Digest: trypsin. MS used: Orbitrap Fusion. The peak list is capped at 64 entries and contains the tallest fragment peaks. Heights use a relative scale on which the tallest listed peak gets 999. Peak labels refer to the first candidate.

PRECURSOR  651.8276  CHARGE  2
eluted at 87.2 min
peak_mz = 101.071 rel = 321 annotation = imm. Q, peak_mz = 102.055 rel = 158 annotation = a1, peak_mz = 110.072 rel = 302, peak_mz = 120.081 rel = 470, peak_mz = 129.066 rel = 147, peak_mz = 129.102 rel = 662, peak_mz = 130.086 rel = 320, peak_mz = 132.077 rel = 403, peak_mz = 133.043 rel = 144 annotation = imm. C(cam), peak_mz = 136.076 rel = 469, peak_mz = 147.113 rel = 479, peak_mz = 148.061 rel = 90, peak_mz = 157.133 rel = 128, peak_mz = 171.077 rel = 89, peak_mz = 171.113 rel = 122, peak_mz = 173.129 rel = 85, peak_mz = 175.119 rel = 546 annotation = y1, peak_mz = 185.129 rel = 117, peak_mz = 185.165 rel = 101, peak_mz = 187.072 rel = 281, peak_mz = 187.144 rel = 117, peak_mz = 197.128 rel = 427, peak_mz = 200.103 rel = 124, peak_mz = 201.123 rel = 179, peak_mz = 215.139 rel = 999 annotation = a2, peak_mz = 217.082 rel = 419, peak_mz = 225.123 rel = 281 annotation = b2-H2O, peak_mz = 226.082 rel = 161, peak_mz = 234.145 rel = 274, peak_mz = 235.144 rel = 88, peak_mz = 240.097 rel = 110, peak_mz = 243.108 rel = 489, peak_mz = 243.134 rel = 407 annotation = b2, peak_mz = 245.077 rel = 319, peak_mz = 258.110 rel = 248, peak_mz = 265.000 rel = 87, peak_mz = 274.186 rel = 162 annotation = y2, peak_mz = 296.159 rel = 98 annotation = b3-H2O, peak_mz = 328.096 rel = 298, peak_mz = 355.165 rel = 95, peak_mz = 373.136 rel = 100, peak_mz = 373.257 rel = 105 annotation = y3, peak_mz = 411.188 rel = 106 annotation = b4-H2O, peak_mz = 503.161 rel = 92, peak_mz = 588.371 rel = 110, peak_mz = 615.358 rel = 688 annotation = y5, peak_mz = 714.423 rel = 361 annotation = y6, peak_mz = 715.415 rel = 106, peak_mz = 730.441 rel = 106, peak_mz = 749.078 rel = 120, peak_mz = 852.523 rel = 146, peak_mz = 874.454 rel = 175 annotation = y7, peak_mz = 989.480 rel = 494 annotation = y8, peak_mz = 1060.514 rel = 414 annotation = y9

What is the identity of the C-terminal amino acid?
R = arginine.

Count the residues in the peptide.
The peptide has 11 residues.

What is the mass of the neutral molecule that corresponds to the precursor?
1301.641 Da, obtained as 2 × (m/z − 1.00728).

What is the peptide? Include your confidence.
ELADC(+57.02)VNQVVR
Chance of being right: 99%
Alternatives: -

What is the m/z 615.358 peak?
m/z: 615.358 | Ion: y5 | Description: the last 5 residues (NQVVR), charge 1+

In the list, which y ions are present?
y1, y2, y3, y5, y6, y7, y8 and y9.

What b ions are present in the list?
b2.